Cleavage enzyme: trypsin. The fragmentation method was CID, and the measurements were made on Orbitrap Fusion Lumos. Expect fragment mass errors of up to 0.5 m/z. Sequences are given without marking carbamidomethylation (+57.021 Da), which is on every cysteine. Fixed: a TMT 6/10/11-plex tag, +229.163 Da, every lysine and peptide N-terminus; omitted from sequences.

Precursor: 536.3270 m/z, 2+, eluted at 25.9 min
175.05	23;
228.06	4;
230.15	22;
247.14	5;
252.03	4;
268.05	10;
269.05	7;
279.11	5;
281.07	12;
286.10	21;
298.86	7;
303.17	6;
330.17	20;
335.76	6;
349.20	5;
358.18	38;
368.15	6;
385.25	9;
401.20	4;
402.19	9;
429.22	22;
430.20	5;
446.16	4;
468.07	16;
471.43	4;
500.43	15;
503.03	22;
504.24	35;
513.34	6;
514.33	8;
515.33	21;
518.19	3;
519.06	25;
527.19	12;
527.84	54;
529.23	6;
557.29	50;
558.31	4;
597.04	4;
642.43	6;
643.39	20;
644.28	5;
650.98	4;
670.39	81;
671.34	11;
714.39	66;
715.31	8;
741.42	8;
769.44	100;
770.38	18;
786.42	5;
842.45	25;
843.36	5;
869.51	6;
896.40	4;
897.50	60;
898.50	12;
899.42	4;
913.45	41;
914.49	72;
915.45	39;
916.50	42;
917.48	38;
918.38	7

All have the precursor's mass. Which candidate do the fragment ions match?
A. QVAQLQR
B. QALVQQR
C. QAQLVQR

C - QAQLVQR.

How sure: very high
Identified fragments: y1 = 175.05; y2-NH3 = 286.10; y2 = 303.17; a1 = 330.17; b1 = 358.18; y3-NH3 = 385.25; a2 = 401.20; y3 = 402.19; b2 = 429.22; b2 M+1 = 430.20; y4 = 515.33; precursor-H2O++ = 527.19; a3 = 529.23; b3 = 557.29; b3 M+1 = 558.31; a4 = 642.43; y5 = 643.39; y5 M+1 = 644.28; b4 = 670.39; b4 M+1 = 671.34; y6 = 714.39; y6 M+1 = 715.31; a5 = 741.42; b5 = 769.44; b5 M+1 = 770.38; a6 = 869.51; b6 = 897.50; b6 M+1 = 898.50